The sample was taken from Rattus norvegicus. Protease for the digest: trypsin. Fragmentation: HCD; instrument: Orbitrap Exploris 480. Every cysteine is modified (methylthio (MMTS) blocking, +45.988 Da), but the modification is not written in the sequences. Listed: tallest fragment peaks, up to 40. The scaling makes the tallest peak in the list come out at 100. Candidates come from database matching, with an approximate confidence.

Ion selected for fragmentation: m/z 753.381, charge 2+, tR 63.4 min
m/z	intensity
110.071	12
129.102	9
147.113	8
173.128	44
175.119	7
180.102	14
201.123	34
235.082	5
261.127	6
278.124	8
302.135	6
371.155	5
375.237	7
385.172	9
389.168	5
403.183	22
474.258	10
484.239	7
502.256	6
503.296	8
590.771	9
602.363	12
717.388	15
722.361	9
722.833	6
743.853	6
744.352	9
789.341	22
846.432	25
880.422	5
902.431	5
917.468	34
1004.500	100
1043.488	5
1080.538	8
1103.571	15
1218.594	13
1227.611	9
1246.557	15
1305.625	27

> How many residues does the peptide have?
Its length is 14 residues.

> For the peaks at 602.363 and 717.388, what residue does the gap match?
Between the peaks lies a gap of 115.025, matching aspartate (D), for which the residue mass is 115.027.

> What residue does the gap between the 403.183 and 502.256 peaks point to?
The gap comes to 99.073. The residue that fits is valine (V), residue mass 99.068.

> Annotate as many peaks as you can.
* 173.128 = a2
* 175.119 = y1
* 201.123 = b2
* 302.135 = internal-SDV
* 375.237 = y3
* 385.172 = b4-H2O
* 389.168 = internal-SDVS
* 403.183 = b4
* 474.258 = a5
* 484.239 = b5-H2O
* 502.256 = b5
* 503.296 = y4
* 602.363 = y5
* 717.388 = y6
* 846.432 = y7
* 917.468 = y8
* 1004.500 = y9
* 1103.571 = y10
* 1218.594 = y11
* 1305.625 = y12

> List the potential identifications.
SLSDVSAEDVQSLR (very high, 99%)

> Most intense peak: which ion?
The peak at m/z 1004.500 belongs to y9, i.e. the last 9 residues (SAEDVQSLR), charge 1+.

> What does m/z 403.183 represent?
m/z: 403.183 | Ion: b4 | Description: the first 4 residues (SLSD), charge 1+

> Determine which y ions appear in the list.
y1, y3, y4, y5, y6, y7, y8, y9, y10, y11 and y12.

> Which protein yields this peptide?
LIM domain 7 (Lmo7, A0ABK0LP56), residues 652 to 665 (other genes whose proteins hold it: 2).